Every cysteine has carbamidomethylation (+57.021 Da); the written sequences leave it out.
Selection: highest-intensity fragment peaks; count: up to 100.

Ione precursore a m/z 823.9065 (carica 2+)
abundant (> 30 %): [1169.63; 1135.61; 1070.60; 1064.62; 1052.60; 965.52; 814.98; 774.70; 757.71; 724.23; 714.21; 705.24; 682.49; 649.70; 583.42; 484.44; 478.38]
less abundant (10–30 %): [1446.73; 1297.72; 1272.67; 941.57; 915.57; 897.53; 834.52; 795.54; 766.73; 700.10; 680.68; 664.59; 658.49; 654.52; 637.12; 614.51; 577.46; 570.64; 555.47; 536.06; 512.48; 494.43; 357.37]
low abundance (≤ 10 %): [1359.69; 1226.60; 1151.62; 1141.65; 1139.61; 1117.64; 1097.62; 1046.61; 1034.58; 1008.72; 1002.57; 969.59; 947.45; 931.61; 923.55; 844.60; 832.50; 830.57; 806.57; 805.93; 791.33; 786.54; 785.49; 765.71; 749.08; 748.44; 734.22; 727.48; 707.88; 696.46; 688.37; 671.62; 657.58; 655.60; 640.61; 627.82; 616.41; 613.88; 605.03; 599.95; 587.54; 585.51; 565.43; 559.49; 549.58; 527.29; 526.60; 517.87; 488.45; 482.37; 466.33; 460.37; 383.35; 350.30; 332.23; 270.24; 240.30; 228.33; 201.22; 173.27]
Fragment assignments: 714.21 -> b13^2 | 1169.63 -> b11 | 814.98 -> precursor-H2O^2 | 1135.61 -> y10 | 757.71 -> b14^2 | 583.42 -> b6 | 682.49 -> b7 | 649.70 -> b12^2 | 478.38 -> y4 | 1070.60 -> b10 | 1064.62 -> y9 | 965.52 -> y8 | 1052.60 -> b10-H2O | 724.23 -> y13^2 | 774.70 -> y14^2 | 637.12 -> y11^2 | 512.48 -> b5 | 577.46 -> y5 | 1272.67 -> y11 | 834.52 -> y7 | 941.57 -> b9 | 1446.73 -> y13 | 680.68 -> y12^2 | 1297.72 -> b12 | 494.43 -> b5-H2O | 555.47 -> a6 | 536.06 -> b10^2 | 795.54 -> b8-H2O | 357.37 -> b4-H2O | 1141.65 -> a11 | 585.51 -> b11^2 | 785.49 -> a8 | 1359.69 -> y12 | 565.43 -> b6-H2O | 1117.64 -> y10-H2O | 201.22 -> b2 | 1151.62 -> b11-H2O | 173.27 -> a2 | 688.37 -> y6-H2O | 947.45 -> y8-H2O | 1046.61 -> y9-H2O | 923.55 -> b9-H2O | 332.23 -> y3-H2O | 270.24 -> b3-H2O | 350.30 -> y3 | 460.37 -> y4-H2O
Assignment: VTSSHAVMKEVKESD
ID confidence: 0.99
Alternatives: none found
Mods: none | Molecular formula: C68H115N19O26S | Monoisotopic mass: 1645.7981 Da | Explained intensity: 70% | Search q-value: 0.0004 | Source protein: Neurofilament medium polypeptide (NEFM, A0A6J0SBA8) | Protein positions: 924-938 | Species: Pogona vitticeps | Measured neutral mass: 1645.798 Da | Stretches of unproven order: none

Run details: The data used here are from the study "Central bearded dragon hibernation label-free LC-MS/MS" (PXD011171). The sample under study is from Pogona vitticeps. Proteins were subjected to digestion with trypsin. Acquisition was done on Orbitrap Fusion Lumos. The fragment scans are low resolution (about ±0.5 m/z).